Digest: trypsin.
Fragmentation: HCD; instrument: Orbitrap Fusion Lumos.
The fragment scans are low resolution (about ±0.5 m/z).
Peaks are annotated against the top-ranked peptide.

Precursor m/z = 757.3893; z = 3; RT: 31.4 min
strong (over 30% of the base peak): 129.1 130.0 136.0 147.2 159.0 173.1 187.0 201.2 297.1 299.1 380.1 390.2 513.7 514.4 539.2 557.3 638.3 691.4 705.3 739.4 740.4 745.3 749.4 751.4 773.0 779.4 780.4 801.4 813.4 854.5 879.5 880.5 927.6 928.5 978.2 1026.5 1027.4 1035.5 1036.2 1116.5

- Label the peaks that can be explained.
  - y4, 539.2
- y5, 638.3
- y8, 1026.5
- y9 2+, 557.3
- y13 2+, 813.4
- y15 2+, 927.6
- y16 2+, 978.2
- y17 2+, 1035.5
- b2, 201.2
- a2, 173.1
- y8 2+ or b9-H2O 2+, 513.7
- y6 or b7, 801.4
- parent-H2O 3+, 751.4
- Y immonium, 136.0
- y8 isotope, 1027.4

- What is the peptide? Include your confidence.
  SLDTLDRDQLSPQYVHNLR (confidence 0.99)

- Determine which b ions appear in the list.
  b2.